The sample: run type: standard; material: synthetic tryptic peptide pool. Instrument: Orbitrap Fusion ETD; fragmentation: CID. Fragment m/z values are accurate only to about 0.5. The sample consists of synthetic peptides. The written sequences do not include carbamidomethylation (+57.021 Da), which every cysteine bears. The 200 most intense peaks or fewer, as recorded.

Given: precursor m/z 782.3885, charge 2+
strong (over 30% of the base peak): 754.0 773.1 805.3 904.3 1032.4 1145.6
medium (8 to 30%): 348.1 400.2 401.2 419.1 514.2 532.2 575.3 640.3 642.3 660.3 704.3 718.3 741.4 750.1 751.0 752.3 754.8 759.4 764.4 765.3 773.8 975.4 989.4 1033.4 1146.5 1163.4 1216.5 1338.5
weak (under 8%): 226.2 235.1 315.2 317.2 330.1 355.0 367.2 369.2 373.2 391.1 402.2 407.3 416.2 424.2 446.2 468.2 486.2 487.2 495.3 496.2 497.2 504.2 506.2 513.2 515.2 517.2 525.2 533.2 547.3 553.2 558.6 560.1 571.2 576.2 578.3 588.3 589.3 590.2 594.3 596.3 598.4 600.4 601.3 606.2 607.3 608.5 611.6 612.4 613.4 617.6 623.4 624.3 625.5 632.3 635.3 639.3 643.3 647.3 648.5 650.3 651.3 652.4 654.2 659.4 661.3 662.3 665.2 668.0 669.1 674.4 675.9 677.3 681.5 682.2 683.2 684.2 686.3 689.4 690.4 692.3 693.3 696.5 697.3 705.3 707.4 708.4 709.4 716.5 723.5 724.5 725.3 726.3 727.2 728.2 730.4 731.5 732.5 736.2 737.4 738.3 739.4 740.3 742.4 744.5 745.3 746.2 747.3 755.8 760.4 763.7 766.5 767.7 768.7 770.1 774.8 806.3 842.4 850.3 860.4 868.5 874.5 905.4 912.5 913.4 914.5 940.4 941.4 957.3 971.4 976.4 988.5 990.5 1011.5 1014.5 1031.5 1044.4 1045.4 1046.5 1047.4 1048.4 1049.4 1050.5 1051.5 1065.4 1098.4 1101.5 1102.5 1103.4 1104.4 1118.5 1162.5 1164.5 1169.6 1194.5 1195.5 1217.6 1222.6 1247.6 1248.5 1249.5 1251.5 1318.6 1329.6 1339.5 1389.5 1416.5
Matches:
- M(ox)SLALGAVTEEEAAR (confident, 99%)
Modifications: oxidation on M1 | Chemical formula: C64H110N18O25S | Monoisotopic mass: 1562.7610 Da | Precursor mass error: +0.9 ppm | Share of listed intensity explained: 48% | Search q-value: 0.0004
Peak annotations:
b2: 235.1
y3: 317.2
b3-H2O: 330.1
b3: 348.1
a4: 391.1
b4-H2O: 401.2
b4-H2O isotope: 402.2
b4: 419.1
y4: 446.2
a5: 504.2
b5-H2O: 514.2
b5-H2O isotope: 515.2
b5: 532.2
b5 isotope: 533.2
b6-H2O: 571.2
y5: 575.3
y5 isotope: 576.2
b6: 589.3
b6 isotope: 590.2
b7-H2O: 642.3
b7-H2O isotope: 643.3
b7: 660.3
b7 isotope: 661.3
y6: 704.3
y6 isotope: 705.3
b8-H2O: 741.4
b8-H2O isotope: 742.4
b8: 759.4
b8 isotope: 760.4
precursor-H2O++: 773.1
y7: 805.3
y7 isotope: 806.3
b9-H2O: 842.4
b9: 860.4
y8: 904.3
y8 isotope: 905.4
y9: 975.4
y9 isotope: 976.4
b10: 989.4
b10 isotope: 990.5
y10-H2O: 1014.5
y10: 1032.4
y10 isotope: 1033.4
b11: 1118.5
y11: 1145.6
y11 isotope: 1146.5
y12: 1216.5
y12 isotope: 1217.6
b12: 1247.6
b12 isotope: 1248.5
b13: 1318.6
b14: 1389.5